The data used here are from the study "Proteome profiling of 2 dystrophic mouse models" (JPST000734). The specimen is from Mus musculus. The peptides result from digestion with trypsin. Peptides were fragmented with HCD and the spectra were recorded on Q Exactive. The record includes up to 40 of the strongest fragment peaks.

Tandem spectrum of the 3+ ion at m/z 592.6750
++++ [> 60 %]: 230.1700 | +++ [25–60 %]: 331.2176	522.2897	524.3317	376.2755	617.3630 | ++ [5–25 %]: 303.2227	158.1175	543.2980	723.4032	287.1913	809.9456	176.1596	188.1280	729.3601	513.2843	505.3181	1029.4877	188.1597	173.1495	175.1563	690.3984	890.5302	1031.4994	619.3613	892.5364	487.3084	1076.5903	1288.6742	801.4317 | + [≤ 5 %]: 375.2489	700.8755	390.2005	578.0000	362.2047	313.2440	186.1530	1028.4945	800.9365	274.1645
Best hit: [TMT6plex]-TPDADK[TMT6plex]ANEK[TMT6plex], probability 99%
Theoretical neutral mass: 1775.0034 Da | Explained intensity: 58% | Backbone bonds with an ion: 7 of 9 | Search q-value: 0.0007 | From protein: Heat shock protein 105 kDa (Hsph1, Q61699) | Order taken from the database: P2-D3, A4-D5
Peak assignments: 376.2755 -> y1 | 505.3181 -> y2 | 619.3613 -> y3 | 690.3984 -> y4 | 524.3317 -> y5++ | 617.3630 -> y7++ | 723.4032 -> y9++ | 331.2176 -> b1 | 543.2980 -> b3 | 729.3601 -> b5 | 700.8755 -> b9++ | 487.3084 -> y2-H2O | 303.2227 -> a1 | 230.1700 -> intact tag